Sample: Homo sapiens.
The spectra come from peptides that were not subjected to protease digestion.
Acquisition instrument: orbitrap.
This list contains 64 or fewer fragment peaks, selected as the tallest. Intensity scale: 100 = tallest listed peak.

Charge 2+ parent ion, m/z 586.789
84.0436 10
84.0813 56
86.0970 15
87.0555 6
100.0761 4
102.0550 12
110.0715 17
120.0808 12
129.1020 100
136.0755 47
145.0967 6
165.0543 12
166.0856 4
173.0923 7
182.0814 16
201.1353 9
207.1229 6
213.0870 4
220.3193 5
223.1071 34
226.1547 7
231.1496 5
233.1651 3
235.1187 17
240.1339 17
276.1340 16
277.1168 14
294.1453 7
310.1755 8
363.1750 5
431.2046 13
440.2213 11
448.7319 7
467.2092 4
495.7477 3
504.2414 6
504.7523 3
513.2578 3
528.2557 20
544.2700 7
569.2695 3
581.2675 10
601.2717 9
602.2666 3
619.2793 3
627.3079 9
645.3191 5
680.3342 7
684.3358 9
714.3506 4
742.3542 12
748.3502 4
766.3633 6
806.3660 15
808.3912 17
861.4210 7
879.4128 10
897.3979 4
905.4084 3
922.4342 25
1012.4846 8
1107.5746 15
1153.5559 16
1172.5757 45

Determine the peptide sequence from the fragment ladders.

The precursor, m/z 586.789 with charge state 2+, has neutral mass 1171.563 Da.

For the y series, read from the C-terminus and start from water plus a proton (19.018):
y1 166.0856: +147.0678 = F
y2 294.1453: +128.0597 = Q
y3 431.2046: +137.0593 = H
y4 528.2557: +97.0511 = P
y6 766.3633: +238.1076 = a gap, perhaps H + T
y7 897.3979: +131.0346 = M
End of the y ladder to MH+: 275.17 = a gap, perhaps F + K

For the b series, read from the N-terminus and start from a proton (1.007):
b ion 544.2700: +543.2627 = a stretch of undetermined residues
b ion 645.3191: +101.0491 = T

b 544.2700 plus y 766.3633 differs from the neutral mass plus two protons by 137.06 = H

So far the sequence reads [275.17]MHTPHQF, with masses in place of the unread parts.

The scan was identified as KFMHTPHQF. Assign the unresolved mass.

The gap of 275.17 is KF, calculated 275.163.
Whole peptide: calculated 1171.560 Da, measured 1171.563.

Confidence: firm
Annotation:
y1: 166.09
y2: 294.15
y3: 431.20
y4: 528.26
y6: 766.36
y7: 897.40
b4: 544.27
b5: 645.32
b7++: 440.22
b8++: 504.24
y2-H2O: 276.13
y2-NH3: 277.12
y6-H2O: 748.35
b5-H2O: 627.31
b6-NH3++: 363.18
b7-H2O: 861.42
imm(Q-NH3): 84.04
imm(K-NH3): 84.08
imm(H): 110.07
imm(F): 120.08